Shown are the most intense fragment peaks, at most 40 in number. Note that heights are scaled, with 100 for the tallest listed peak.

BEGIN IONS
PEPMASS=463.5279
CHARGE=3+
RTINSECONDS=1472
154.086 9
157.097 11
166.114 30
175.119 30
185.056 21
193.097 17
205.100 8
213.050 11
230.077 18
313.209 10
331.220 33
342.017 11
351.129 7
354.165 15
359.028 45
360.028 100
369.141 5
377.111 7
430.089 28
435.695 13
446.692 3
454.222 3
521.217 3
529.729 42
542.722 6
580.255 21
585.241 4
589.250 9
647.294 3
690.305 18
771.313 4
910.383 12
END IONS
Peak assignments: y1 +R = 175.119, y2 +R = 331.220, y2^2+ = 166.114, y5^2+ +TC[+57.0215]D = 354.165, y6^2+ +Y = 435.695, y8^2+ +MG = 529.729, y9^2+ +T = 580.255, b2 +DN = 230.077, y2-H2O = 313.209, y4-NH3 = 589.250, y7-NH3 = 910.383, y8-NH3^2+ = 521.217, b2-NH3 = 213.050, internal TC[+57.0215]D = 377.111
Best hit: DNTMGYTC[+57.0215]DRR
P(correct): 0.99
Runners-up: n/a
Mods: carbamidomethylation on C8; Formula: C53H85N19O21S2; Calculated mass: 1387.5609 Da; Matched intensity: 46%; Measured neutral mass: 1387.562 Da; Order not shown by the fragments: D1-N2, M4-G5, T7-D9

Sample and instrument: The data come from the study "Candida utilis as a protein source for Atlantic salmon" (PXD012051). The sample originates from Salmo salar. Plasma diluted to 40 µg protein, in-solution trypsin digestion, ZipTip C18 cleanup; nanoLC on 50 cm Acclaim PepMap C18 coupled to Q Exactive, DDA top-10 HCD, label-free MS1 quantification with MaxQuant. Proteolytic enzyme: trypsin. Measurements were performed with Q Exactive as the instrument.